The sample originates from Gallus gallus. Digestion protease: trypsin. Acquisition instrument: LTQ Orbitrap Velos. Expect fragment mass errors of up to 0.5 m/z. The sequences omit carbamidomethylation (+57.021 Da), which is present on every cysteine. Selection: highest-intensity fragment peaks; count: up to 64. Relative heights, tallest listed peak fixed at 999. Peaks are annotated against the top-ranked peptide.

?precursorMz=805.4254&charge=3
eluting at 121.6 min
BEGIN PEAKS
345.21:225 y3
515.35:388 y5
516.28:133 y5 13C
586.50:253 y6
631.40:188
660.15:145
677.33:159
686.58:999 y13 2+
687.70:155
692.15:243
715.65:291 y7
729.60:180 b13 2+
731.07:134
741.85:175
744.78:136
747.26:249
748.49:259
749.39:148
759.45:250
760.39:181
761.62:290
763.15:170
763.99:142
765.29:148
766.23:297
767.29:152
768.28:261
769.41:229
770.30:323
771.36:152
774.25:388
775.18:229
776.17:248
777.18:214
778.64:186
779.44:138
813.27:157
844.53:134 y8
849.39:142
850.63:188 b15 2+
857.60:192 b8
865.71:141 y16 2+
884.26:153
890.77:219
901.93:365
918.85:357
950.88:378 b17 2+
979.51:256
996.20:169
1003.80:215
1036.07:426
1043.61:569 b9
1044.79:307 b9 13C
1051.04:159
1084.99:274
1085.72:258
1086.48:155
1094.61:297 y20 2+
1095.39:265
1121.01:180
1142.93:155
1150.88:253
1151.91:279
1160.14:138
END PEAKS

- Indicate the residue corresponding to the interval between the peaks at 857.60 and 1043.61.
  The gap equals 186.01 and corresponds to tryptophan (W), which has a residue mass of 186.08.

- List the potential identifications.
  #1 IIVVFLDGWPSDDLEEAGIVAR (confidence 99%)

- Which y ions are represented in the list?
  y3, y5, y6, y7, y8, y13, y16 and y20.

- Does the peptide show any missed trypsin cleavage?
  No site was missed.